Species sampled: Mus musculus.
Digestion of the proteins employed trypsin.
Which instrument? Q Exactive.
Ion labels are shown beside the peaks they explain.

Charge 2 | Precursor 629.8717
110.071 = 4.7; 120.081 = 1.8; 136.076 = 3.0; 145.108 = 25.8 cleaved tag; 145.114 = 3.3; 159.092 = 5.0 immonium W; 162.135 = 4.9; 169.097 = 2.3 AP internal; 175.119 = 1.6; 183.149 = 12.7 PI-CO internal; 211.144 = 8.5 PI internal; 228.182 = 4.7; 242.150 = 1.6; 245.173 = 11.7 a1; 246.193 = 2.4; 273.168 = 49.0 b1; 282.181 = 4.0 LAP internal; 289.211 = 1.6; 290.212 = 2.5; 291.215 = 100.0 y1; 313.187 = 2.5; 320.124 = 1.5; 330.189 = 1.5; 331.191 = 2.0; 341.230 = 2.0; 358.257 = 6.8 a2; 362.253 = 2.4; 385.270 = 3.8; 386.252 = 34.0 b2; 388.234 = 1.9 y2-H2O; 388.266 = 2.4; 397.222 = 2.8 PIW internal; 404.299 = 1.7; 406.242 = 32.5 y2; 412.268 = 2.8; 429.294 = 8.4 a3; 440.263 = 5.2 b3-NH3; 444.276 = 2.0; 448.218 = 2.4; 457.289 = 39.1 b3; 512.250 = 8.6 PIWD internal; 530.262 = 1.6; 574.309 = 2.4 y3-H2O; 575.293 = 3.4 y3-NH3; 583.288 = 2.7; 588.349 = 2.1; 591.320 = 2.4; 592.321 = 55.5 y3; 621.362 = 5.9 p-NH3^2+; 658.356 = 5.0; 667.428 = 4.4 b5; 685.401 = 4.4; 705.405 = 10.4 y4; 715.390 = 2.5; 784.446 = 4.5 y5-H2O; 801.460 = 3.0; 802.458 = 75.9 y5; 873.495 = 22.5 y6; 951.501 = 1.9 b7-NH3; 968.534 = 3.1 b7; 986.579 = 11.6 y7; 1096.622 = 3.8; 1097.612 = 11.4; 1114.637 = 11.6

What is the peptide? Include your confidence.
[+144.1021]-QLAPIWDK[+144.1021] (prob. 99%)